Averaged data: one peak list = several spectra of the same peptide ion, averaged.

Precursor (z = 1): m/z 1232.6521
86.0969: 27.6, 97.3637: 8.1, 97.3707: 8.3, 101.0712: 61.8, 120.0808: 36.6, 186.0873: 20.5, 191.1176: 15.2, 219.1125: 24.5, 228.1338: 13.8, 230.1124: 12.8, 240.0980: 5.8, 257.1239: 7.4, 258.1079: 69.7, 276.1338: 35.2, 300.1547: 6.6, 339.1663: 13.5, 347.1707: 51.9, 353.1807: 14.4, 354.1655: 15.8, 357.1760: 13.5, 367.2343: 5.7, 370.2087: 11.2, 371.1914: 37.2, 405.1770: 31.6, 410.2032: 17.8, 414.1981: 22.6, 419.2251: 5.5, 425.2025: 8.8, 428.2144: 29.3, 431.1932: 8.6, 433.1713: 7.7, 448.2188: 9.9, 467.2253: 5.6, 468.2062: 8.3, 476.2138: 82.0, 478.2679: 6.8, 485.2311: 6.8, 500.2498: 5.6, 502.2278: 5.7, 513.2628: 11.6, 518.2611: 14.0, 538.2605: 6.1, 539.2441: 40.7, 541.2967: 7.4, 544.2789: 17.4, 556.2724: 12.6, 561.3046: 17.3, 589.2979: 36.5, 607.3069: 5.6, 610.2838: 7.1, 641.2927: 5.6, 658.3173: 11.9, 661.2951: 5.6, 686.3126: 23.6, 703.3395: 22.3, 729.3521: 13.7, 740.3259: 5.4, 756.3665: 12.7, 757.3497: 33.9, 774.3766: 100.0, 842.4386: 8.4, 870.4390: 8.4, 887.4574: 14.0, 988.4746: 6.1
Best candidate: AFQELNAIDVL (99%)
Chemical formula: C56H89N13O18
Calculated monoisotopic mass: 1231.6449 Da
Explained intensity: 63%
Bond coverage: 7 of 10
Source protein: Fructose-bisphosphate aldolase class 2 (fbaA, P0AB71)
Marked peaks: 774.3766 b7, 476.2138 b4, 101.0712 imm Q, 347.1707 b3, 371.1914 int QEL, 120.0808 imm F, 589.2979 b5, 757.3497 b7-NH3, 405.1770 int FQE, 428.2144 int ELNA, 86.0969 imm L/I, 219.1125 b2, 686.3126 b6-NH3, 414.1981 int NAID, 703.3395 b6, 561.3046 a5, 191.1176 a2, 353.1807 int QEL-H2O, 887.4574 b8, 518.2611 int FQEL, 339.1663 int ELN-H2O, 357.1760 int ELN, 756.3665 b7-H2O, 448.2188 a4, 870.4390 b8-NH3, 485.2311 int QELN, 300.1547 int AID

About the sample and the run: Origin (species): Escherichia coli. Tandem mass spectra were obtained by HCD.